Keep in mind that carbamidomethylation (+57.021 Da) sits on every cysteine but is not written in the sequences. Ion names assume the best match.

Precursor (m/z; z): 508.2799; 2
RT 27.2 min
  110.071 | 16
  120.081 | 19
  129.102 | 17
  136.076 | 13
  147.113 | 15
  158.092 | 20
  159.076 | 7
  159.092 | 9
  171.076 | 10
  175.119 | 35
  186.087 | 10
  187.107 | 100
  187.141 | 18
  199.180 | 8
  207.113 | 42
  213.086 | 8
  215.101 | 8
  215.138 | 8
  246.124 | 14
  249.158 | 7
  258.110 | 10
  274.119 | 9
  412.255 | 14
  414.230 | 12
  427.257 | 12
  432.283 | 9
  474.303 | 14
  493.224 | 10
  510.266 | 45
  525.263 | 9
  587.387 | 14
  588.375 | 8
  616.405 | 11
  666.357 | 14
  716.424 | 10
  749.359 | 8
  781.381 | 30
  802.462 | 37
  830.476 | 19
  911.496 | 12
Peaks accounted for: a2 at 158.092, y1 at 175.119, b2 at 186.087, y4 at 474.303, y5 at 587.387, y6 at 716.424, y7 at 830.476
Possible identities: {"NANELSVLR": 0.99}
Mods: none | Monoisotopic mass: 1014.5458 Da | Explained intensity: 18% | Residues whose order the peaks leave open: N1-A2, S6-L8

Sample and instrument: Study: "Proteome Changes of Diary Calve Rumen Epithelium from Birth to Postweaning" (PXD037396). Organism(s): Bos taurus. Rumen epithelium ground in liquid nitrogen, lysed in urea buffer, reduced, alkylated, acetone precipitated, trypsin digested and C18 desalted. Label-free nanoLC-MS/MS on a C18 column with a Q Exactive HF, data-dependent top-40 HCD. The sample: strain: Holstein; material: rumen epithelium. For digestion, trypsin was used. The mass spectrometer used was Q Exactive HF, with HCD as the fragmentation method.